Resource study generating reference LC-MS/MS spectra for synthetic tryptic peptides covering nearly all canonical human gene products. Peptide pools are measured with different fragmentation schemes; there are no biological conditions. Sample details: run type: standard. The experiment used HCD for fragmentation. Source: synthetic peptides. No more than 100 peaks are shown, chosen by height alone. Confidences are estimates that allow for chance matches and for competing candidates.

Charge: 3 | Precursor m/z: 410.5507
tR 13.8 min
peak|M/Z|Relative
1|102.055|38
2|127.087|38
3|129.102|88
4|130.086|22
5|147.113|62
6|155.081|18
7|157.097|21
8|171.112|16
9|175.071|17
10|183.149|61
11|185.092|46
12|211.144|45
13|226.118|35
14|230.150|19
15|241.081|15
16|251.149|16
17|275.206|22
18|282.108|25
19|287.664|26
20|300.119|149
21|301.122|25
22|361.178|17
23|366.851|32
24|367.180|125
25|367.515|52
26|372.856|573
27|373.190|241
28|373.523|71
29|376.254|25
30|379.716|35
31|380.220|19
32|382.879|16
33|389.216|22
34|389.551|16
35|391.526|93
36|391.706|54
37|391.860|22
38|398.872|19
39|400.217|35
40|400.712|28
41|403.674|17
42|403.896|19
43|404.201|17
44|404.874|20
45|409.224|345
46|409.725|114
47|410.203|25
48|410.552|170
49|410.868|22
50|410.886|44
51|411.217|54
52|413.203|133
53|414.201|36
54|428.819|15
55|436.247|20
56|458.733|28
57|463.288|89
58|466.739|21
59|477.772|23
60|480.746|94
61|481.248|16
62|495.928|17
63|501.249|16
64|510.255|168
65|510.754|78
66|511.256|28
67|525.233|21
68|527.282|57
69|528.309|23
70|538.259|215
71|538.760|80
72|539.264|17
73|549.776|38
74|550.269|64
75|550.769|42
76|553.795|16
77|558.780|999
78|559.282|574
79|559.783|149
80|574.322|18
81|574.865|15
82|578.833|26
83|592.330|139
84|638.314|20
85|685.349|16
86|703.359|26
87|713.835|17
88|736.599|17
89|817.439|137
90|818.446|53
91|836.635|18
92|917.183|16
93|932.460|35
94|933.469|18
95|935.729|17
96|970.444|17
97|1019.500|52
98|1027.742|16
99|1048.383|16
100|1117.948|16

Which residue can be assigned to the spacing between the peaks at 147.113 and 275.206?
Measured gap 128.093 versus residue mass 128.095: a match to lysine (K).

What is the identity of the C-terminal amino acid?
The residue is lysine (K).

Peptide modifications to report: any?
Negative.

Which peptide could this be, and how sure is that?
LPSDPQESTKK (very high)

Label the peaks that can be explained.
558.780 y10(2+) | 559.282 y10(2+) iso1 | 372.856 y10(3+) | 373.190 y10(3+) iso1 | 410.552 precursor(3+) | 510.255 b5 | 300.119 int(PSD) | 559.783 y10(2+) iso2 | 592.330 y5 | 817.439 y7 | 413.203 b4 | 463.288 y4 | 129.102 y1-H2O | 373.523 y10(3+) iso2 | 550.269 y10-NH3(2+) | 147.113 y1 | 183.149 a2 | 411.217 precursor(3+) iso2 | 818.446 y7 iso1 | 1019.500 y9 | 185.092 int(PS) | 211.144 b2 | 410.886 precursor(3+) iso1 | 550.769 y10-NH3(2+) iso1 | 549.776 y10-H2O(2+) | 102.055 imm. E | 226.118 int(PQ) | 400.217 y7-H2O(2+) | 932.460 y8 | 511.256 b5 iso1 | 400.712 y7-NH3(2+) | 287.664 y5-H2O(2+) | 703.359 y6-NH3 | 282.108 int(PSD-H2O) | 376.254 y3 | 301.122 int(PSD) iso1 | 275.206 y2 | 130.086 y1-NH3 | 525.233 int(PSDPQ) | 466.739 y8(2+) | 157.097 int(PS-CO) | 404.874 precursor-NH3(3+) | 638.314 b6 | 230.150 int(TK) | 574.322 y5-H2O | 933.469 y8 iso1 | 501.249 y9-H2O(2+)